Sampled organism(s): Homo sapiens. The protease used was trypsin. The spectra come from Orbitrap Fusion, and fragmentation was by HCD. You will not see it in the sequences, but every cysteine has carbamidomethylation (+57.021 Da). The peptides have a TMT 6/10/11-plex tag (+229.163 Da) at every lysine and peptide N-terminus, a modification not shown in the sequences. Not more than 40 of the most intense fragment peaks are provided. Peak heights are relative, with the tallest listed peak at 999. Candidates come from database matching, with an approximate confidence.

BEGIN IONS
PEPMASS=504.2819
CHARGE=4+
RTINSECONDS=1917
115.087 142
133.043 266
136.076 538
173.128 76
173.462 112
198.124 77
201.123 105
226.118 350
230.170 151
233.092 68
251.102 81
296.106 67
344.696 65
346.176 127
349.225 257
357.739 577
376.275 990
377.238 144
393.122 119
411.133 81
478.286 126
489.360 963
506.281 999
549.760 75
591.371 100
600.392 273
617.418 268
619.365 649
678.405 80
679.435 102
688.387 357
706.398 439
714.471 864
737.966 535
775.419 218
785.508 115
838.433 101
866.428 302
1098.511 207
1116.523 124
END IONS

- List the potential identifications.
  FELSCYSLAPQIK [firm]

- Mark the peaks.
  376.275 is y1+ +K | 489.360 is y2+ +I | 617.418 is y3+ +Q | 714.471 is y4+ +P | 357.739 is y4++ | 785.508 is y5+ +A | 377.238 is b1+ +F | 506.281 is b2+ +E | 619.365 is b3+ +L | 706.398 is b4+ +S | 866.428 is b5+ +C | 1116.523 is b7+ +YS | 600.392 is y3-NH3+ | 349.225 is y4-NH3++ | 688.387 is b4-H2O+ | 1098.511 is b7-H2O+ | 478.286 is a2+ | 591.371 is a3+ | 678.405 is a4+ | 838.433 is a5+ | 173.128 is internal LS-CO | 198.124 is internal PQ-CO | 201.123 is internal LS | 226.118 is internal PQ | 233.092 is internal YS-H2O | 251.102 is internal YS | 393.122 is internal SCY-H2O | 411.133 is internal SCY | 133.043 is immonium C(cam) | 136.076 is immonium Y | 230.170 is intact tag